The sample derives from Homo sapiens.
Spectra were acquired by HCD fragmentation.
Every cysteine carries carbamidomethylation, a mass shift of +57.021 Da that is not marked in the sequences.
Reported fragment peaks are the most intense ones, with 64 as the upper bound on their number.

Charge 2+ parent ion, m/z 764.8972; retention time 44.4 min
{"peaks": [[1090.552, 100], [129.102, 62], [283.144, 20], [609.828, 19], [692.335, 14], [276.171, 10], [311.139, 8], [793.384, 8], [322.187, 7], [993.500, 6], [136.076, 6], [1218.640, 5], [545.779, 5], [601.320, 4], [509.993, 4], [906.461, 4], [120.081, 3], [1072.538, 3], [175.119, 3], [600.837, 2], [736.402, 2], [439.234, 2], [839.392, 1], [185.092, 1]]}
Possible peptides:
1. YFKPSLTPSGEFR - 99%
PTMs: none
Molecular formula: C72H105N17O20
Precursor mass error: +5.0 ppm
Share of listed intensity explained: 77%
Cleavages seen: 8 of 12
From protein: Nuclear pore complex protein Nup153 (NUP153, P49790)
Measured neutral mass: 1527.780 Da
Order taken from the database: Y1-F2, P8-E11
Matched peaks: 175.119 is y1, 322.187 is y2, 692.335 is y6, 793.384 is y7, 906.461 is y8, 993.500 is y9, 1090.552 is y10, 545.779 is y10 2+, 1218.640 is y11, 609.828 is y11 2+, 311.139 is b2, 439.234 is b3, 736.402 is b6, 1072.538 is y10-H2O, 601.320 is y11-NH3 2+, 283.144 is a2, 185.092 is internal PS, 276.171 is internal FK, 120.081 is F immonium, 136.076 is Y immonium